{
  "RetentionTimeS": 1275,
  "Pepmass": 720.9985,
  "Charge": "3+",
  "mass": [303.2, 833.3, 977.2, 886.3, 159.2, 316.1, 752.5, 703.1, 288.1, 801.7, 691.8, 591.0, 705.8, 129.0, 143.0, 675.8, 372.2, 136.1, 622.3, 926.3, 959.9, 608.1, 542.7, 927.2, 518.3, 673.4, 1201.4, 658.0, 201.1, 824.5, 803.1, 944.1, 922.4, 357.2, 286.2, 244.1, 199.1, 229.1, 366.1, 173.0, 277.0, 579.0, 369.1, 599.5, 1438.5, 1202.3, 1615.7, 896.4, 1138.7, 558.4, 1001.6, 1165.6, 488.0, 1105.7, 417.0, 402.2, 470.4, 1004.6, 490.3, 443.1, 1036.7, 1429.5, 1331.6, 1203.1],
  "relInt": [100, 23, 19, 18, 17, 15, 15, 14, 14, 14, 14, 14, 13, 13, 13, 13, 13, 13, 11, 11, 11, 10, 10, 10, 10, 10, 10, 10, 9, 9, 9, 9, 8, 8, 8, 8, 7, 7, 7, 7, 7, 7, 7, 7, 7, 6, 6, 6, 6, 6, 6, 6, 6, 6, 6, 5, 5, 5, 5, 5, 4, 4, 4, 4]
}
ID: AATGEEVSAEDLGGADLHC[Dioxidation]RK
Conf.: about even, 40%
Competing matches: none found
Neutral mass: 2159.974 Da
Matched peaks: 129.0 y1-H2O | 143.0 b2 | 244.1 b3 | 286.2 y2-NH3 | 288.1 y4^2+ | 303.2 y2 | 542.7 y10-NH3^2+ or y10-H2O^2+ | 558.4 y4-NH3 | 673.4 y12^2+ | 752.5 y14^2+ | 801.7 y15^2+ | 803.1 y6 | 922.4 y17-NH3^2+ or y17-H2O^2+ | 959.9 y18^2+ | 1036.7 y20-H2O^2+

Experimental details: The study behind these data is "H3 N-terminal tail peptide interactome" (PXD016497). Taxon: Xenopus laevis. Recorded for this sample: material: egg extract; extract: biotinylated H3.3 N-terminal tail peptide pull-down, streptavidin beads. The digesting enzyme was trypsin. Peptides were fragmented with HCD and the spectra were recorded on Orbitrap Fusion. Fragment masses are of low resolution, good to about 0.5 m/z.